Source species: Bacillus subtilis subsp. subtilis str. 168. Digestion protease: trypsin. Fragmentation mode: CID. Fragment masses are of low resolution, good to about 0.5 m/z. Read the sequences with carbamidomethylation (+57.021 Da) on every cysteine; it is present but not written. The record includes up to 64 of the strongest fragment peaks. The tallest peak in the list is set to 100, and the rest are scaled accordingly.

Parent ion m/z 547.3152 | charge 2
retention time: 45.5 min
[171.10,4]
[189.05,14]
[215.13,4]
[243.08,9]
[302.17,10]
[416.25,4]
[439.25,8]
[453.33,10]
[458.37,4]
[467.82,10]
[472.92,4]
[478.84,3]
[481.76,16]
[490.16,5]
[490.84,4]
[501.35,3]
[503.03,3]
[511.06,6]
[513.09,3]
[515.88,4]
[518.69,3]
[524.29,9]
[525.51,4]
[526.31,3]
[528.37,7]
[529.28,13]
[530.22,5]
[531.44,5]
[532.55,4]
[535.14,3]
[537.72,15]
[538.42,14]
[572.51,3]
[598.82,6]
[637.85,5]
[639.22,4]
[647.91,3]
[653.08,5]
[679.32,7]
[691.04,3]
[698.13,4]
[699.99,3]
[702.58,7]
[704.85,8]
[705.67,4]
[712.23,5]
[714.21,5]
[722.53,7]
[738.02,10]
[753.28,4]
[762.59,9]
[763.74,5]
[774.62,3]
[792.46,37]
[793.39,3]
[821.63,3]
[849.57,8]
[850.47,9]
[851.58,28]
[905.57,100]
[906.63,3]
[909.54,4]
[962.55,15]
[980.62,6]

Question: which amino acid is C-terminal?
The residue is leucine or isoleucine (L/I).

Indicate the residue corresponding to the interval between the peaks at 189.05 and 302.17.
They sit 113.12 apart, and that matches leucine or isoleucine (L/I) (residue mass 113.08).

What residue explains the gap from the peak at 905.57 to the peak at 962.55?
Taking the difference yields 56.98, in agreement with glycine (G), residue mass 57.02.

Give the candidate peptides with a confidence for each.
IEEGHLLIGL (0.99)

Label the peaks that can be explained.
{"y2-H2O": 171.10, "y2": 189.05, "a2": 215.13, "b2": 243.08, "y3": 302.17, "b8++": 453.33, "b9++ or y9-H2O++": 481.76, "y5": 528.37, "prec-H2O++": 538.42, "b6": 679.32, "y7": 722.53, "b7": 792.46, "b7 M+1": 793.39, "y8": 851.58, "b8": 905.57, "b8 M+1": 906.63, "b9": 962.55, "y9": 980.62}